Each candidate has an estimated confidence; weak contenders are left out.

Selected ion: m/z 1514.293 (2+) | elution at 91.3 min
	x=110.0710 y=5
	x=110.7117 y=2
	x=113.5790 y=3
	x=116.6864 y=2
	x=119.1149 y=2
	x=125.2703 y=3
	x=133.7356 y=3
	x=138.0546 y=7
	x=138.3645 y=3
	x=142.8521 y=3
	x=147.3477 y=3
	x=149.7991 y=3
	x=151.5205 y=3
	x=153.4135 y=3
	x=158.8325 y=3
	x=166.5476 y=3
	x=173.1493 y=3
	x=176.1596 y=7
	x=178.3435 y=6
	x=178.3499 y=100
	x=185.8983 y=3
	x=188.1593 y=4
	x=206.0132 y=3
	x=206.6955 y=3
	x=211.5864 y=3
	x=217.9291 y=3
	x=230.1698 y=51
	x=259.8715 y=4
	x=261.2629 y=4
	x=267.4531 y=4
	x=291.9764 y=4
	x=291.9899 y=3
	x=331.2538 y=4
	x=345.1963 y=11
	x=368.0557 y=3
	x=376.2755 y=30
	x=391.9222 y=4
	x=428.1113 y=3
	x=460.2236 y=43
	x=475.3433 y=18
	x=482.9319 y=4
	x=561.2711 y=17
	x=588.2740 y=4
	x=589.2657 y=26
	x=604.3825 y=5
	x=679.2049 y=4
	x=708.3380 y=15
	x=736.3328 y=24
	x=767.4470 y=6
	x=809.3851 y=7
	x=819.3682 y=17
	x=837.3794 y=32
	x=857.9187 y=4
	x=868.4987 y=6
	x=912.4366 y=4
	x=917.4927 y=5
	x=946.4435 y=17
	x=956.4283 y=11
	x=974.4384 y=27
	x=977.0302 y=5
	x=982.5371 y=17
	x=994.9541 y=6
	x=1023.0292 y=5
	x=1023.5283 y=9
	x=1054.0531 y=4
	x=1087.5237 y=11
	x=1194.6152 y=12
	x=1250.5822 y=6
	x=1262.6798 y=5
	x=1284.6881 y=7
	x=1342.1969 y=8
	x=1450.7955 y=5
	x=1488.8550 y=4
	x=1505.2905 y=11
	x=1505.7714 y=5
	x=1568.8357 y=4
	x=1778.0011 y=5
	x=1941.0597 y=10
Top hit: (tmt)-DDEFTHLYTLIVR(cit)PDNTYEVK(tmt)
ID confidence: very low, 35%
Peak labels: 230.1698 cleaved tag, 460.2236 b2, 837.3794 b5, 376.2755 y1, 974.4384 b6, 589.2657 b3, 736.3328 b4, 475.3433 y2, 982.5371 y6, 819.3682 b5-18, 561.2711 a3, 946.4435 a6, 708.3380 a4, 1194.6152 y8, 1087.5237 b7, 1505.2905 precursor-18(2+), 345.1963 b1, 956.4283 b6-18, 1941.0597 y14, 1023.5283 b15(2+), 1342.1969 y20(2+), 1284.6881 y19(2+), 809.3851 a5, 1250.5822 b8, 767.4470 y4, 868.4987 y5, 1505.7714 precursor-17(2+), 1778.0011 y13, 110.0710 imm. H, 917.4927 b13(2+), 604.3825 y3

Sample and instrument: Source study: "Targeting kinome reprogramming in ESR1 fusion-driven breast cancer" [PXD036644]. Species listed for the study: Homo sapiens and Mus musculus. Protease used: trypsin. Mass spectrometer: LTQ Orbitrap. Fragmentation method: HCD.